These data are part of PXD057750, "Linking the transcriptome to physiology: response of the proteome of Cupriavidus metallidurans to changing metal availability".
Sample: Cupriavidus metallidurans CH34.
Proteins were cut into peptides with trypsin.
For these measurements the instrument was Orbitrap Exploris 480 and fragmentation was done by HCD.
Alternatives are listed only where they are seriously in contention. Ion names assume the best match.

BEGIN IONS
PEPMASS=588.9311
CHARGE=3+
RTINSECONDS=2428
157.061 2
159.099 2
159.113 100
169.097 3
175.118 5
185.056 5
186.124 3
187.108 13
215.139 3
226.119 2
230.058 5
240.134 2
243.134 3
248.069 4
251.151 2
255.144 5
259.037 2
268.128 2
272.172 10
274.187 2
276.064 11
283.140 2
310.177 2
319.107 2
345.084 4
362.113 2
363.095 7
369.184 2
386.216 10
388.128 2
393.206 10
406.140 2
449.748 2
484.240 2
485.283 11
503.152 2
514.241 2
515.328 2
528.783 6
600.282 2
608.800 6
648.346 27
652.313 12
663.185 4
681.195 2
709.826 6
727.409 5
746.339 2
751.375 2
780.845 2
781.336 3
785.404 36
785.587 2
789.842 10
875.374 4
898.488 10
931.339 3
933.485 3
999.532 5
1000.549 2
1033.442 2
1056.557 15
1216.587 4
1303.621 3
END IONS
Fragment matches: 175.118 y1 +R, 272.172 y2 +P, 386.216 y3 +N, 485.283 y4 +V, 648.346 y5 +Y, 785.404 y6 +H, 393.206 y6++, 898.488 y7 +I, 449.748 y7++, 999.532 y8 +T, 1056.557 y9 +G, 528.783 y9++, 1216.587 y10 +C(+57.02), 608.800 y10++, 1303.621 y11 +S, 652.313 y11++, 709.826 y12++ +D, 789.842 y13++ +C(+57.02), 187.108 b2 +SV, 255.144 y2-NH3, 369.184 y3-NH3, 600.282 y10-NH3++, 781.336 y13-NH3++, 169.097 b2-H2O, 159.113 a2, 215.139 int(TI), 230.058 int(SC(+57.02)-H2O), 248.069 int(SC(+57.02)), 251.151 int(IH), 276.064 int(C(+57.02)D), 319.107 int(C(+57.02)GT), 345.084 int(C(+57.02)DS-H2O), 363.095 int(C(+57.02)DS), 406.140 int(SC(+57.02)GT), 514.241 int(HYVN)
Possible sequences:
1. SVC(+57.02)DSC(+57.02)GTIHYVNPR: 99%
PTMs: carbamidomethylation on C3 and carbamidomethylation on C6 | Elemental formula: C72H113N23O25S2 | Intensity explained: 84% | Backbone bonds with an ion: 13 of 14 | Source protein: NUDIX hydrolase (Rmet_1217, Q1LP23) | Protein positions: 24-38 | Residues the ladder does not order: S1-V2